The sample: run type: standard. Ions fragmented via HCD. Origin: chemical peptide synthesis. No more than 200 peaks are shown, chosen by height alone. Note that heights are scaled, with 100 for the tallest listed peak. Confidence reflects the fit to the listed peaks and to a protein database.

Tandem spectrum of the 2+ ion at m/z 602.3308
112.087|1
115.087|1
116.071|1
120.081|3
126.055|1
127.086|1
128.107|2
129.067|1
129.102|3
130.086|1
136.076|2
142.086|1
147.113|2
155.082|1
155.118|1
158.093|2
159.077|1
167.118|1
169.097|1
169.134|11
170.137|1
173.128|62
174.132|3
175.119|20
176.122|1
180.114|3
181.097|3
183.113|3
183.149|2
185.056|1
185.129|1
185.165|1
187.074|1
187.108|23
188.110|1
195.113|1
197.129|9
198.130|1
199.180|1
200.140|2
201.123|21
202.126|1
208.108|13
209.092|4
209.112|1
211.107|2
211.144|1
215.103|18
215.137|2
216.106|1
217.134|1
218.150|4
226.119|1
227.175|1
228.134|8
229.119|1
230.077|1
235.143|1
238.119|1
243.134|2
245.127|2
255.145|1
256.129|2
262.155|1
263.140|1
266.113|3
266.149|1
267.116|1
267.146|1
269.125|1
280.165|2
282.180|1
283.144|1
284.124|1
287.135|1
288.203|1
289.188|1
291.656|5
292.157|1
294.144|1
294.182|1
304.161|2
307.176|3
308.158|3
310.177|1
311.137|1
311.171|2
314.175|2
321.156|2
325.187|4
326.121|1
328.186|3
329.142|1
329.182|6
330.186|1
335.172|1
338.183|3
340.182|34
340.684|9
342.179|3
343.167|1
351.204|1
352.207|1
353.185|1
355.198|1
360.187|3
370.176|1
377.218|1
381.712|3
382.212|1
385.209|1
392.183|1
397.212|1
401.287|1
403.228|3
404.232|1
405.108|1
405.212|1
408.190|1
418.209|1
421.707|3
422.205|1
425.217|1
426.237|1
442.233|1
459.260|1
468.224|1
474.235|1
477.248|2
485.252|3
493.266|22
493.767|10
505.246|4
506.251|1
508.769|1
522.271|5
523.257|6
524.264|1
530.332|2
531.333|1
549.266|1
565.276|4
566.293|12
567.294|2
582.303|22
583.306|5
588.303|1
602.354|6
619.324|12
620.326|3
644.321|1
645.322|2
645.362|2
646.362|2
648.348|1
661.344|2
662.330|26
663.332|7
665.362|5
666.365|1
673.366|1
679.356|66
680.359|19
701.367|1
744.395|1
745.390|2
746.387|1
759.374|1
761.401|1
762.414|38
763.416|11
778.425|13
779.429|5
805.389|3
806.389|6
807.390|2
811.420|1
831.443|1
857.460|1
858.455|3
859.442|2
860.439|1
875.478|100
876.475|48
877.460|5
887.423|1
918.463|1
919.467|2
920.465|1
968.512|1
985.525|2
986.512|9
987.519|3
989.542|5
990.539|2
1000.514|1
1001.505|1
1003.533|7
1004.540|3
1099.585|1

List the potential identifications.
TVQPVPPFYR
Chance of being right: 0.99
Could also be: -

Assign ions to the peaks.
175.12,y1
338.18,y2
485.25,y3
582.30,y4
679.36,y5
340.18,y5++
778.43,y6
875.48,y7
1003.53,y8
201.12,b2
329.18,b3
426.24,b4
158.09,y1-NH3
321.16,y2-NH3
468.22,y3-NH3
565.28,y4-NH3
662.33,y5-NH3
761.40,y6-NH3
858.46,y7-NH3
986.51,y8-NH3
183.11,b2-H2O
311.17,b3-H2O
173.13,a2
167.12,int PP-CO
169.13,int PV-CO
195.11,int PP
197.13,int PV
200.14,int VQ-CO
217.13,int PF-CO
226.12,int QP
228.13,int VQ
245.13,int PF
283.14,int FY-CO
294.18,int PVP
311.14,int FY
325.19,int VQP
342.18,int PPF
408.19,int PFY
505.25,int PPFY
701.37,int PVPPFY
112.09,immonium R-NH3
120.08,immonium F
136.08,immonium Y
170.14,int PV-CO 13C
174.13,a2 13C
176.12,y1 13C
198.13,int PV 13C
202.13,b2 13C
330.19,b3 13C
340.68,y5++ 13C
506.25,int PPFY 13C
583.31,y4 13C
663.33,y5-NH3 13C
680.36,y5 13C
779.43,y6 13C
876.48,y7 13C
987.52,y8-NH3 13C
1004.54,y8 13C
Likely also present: EGPLC[Carbamidomethyl]DELIR (2+, m/z 601.30): b3 284.12, y2 288.20, y3 401.29, y4 530.33, y6 805.39